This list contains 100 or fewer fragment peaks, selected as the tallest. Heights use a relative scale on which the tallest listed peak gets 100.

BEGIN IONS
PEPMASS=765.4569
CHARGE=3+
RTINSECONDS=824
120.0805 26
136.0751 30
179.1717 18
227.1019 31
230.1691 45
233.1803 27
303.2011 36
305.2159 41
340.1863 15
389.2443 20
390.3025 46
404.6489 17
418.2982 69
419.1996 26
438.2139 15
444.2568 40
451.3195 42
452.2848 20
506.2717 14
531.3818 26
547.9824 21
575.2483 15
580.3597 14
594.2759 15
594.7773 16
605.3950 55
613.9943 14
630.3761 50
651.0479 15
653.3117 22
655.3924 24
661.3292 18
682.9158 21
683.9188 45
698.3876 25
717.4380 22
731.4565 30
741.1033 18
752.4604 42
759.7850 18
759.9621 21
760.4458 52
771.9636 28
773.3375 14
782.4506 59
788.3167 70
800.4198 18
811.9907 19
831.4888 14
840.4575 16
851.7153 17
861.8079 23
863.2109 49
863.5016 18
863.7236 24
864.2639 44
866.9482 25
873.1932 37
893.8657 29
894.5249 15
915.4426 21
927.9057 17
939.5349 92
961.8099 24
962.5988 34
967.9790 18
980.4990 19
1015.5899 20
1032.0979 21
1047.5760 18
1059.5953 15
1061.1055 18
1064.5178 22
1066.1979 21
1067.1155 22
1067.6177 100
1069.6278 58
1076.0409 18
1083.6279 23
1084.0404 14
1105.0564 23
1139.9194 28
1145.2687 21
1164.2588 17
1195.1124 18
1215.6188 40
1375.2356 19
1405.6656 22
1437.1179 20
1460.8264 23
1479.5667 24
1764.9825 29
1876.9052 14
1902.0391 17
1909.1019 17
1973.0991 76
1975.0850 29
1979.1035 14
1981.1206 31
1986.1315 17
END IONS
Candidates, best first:
1. (tmtpro)-ILAEMLSNRPIFPGK(tmtpro)	almost certain
PTMs: a TMTpro tag on the N-terminus and a TMTpro tag on K15
Chemical formula: C93[13C]14H178N22[15N]4O26S
Calculated monoisotopic mass: 2293.3477 Da
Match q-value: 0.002
Residues the ladder does not order: A3-E4, M5-R9, P10-I11, P13-G14
Fragment annotation: 120.0805 immonium F, 303.2011 y3++, 305.2159 cleaved tag, 390.3025 a1, 418.2982 b1, 451.3195 y1, 531.3818 b2, 605.3950 y3, 731.4565 b4, 752.4604 y4, 759.7850 p-NH3+++, 771.9636 b11++, 782.4506 y11++, 962.5988 y6

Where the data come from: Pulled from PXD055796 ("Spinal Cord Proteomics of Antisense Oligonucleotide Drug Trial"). The sample analysed here came from Homo sapiens. Sample conditions: run type: fraction series; material: spinal cord tissue; extract: high-pH reversed-phase peptide fraction; fraction: 60. Protease used: trypsin. Spectra were recorded on Orbitrap Astral using HCD fragmentation.